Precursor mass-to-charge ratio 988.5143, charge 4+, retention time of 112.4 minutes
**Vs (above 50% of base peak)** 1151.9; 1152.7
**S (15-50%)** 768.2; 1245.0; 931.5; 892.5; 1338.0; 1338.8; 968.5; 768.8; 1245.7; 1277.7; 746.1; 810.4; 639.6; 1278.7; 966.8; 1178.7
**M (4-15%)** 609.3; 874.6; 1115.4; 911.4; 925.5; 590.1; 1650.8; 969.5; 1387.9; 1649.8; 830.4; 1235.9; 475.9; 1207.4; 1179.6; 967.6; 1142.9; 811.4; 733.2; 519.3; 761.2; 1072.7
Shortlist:
1. (tmtpro)-VDYQTGPIVWGEPGTN(deam)GQHAFYQLIHQGTK(tmtpro): 85%
Modified residues: a TMTpro tag on the N-terminus, deamidation on N16 and a TMTpro tag on K30; Calculated mass: 3950.0248 Da; Mass error: +0.8 ppm; Matched intensity: 58%; From protein: Glucose-6-phosphate isomerase (Gpi, Q6P6V0); Organism: Rattus norvegicus
Fragment annotation:
1151.9 y18++
768.2 y18+++
1245.0 y20++
892.5 y21+++
1338.0 y21++
968.5 b6
1277.7 b9
810.4 b4
1278.7 b9 isotope
1178.7 b8
609.3 y3
874.6 y5
911.4 b5
1650.8 b12 isotope
969.5 b6 isotope
1649.8 b12
830.4 y20+++
1207.4 b20++ or y19-H2O++
1179.6 b8 isotope
811.4 b4 isotope
519.3 b2

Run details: Species: Rattus norvegicus. Peptides were produced with trypsin as the protease. Mass spectrometer: Orbitrap Fusion Lumos. Fragmentation method: CID. Fragments were measured at unit resolution, so match them within 0.5 m/z.